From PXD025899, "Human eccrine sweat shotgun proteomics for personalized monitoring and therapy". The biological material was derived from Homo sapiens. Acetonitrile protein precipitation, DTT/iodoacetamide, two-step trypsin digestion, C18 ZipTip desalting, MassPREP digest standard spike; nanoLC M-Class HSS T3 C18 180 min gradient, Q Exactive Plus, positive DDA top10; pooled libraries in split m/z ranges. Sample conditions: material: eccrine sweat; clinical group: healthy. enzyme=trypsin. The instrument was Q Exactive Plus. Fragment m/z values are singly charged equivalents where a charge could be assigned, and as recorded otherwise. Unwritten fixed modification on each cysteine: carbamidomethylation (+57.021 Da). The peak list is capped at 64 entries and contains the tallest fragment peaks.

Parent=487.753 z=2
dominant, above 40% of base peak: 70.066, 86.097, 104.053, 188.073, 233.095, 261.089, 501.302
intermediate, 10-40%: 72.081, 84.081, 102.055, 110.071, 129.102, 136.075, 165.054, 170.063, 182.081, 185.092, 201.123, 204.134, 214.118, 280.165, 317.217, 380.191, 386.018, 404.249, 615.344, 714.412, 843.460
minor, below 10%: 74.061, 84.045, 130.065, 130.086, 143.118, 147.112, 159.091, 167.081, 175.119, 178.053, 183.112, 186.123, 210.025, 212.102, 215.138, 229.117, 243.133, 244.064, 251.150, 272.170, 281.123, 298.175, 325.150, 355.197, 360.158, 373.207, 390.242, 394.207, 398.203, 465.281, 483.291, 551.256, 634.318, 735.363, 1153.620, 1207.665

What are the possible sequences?
MEVNPSLGK (prob. 99%)

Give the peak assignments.
147.112: y1
204.134: y2
317.217: y3
404.249: y4
501.302: y5
615.344: y6
714.412: y7
843.460: y8
261.089: b2
360.158: b3
129.102: y1-H2O
130.086: y1-NH3
186.123: y2-H2O
483.291: y5-H2O
233.095: a2
167.081: int PS-H2O
183.112: int SL-H2O
185.092: int PS
201.123: int SL
212.102: int NP
214.118: int VN
229.117: int EV
280.165: int PSL-H2O
298.175: int PSL
355.197: int PSLG
398.203: int VNPS
70.066: immonium P
72.081: immonium V
84.045: immonium E-H2O
84.081: immonium K-NH3
86.097: immonium L/I
102.055: immonium E
104.053: immonium M

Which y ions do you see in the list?
y1, y2, y3, y4, y5, y6, y7 and y8.